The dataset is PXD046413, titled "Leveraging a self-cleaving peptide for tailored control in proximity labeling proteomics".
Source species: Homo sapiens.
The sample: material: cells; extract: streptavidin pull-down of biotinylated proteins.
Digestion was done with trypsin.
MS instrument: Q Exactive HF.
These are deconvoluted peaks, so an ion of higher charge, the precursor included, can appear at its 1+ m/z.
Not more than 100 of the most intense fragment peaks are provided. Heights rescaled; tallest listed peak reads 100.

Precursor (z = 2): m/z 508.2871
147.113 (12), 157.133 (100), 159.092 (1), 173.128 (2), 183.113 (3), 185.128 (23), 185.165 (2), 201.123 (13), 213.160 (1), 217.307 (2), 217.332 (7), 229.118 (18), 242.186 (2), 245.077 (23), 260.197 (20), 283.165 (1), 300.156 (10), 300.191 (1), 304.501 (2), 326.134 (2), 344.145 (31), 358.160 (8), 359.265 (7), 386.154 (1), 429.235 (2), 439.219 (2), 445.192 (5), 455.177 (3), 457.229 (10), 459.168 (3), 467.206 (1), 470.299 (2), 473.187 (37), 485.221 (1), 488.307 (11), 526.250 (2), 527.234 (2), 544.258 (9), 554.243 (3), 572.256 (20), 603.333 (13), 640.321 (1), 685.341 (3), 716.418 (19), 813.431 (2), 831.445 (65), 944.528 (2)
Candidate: ALDLDEVIK, 99%
PTMs: none; Molecular formula: C45H78N10O16; Calculated mass: 1014.5597 Da; Bonds covered: 8 of 8; Observed mass: 1014.560 Da
Annotated peaks: 157.133 is a2; 831.445 is y7; 473.187 is int(DLDE); 344.145 is int(DLD); 185.128 is b2; 245.077 is int(DE); 260.197 is y2; 716.418 is y6; 229.118 is int(LD); 201.123 is int(LD-CO); 603.333 is y5; 147.113 is y1; 488.307 is y4; 300.156 is b3; 457.229 is int(LDLD); 358.160 is int(LDE); 359.265 is y3; 242.186 is y2-H2O; 944.528 is y8; 470.299 is y4-H2O; 813.431 is y7-H2O; 185.165 is int(VI-CO); 213.160 is int(VI)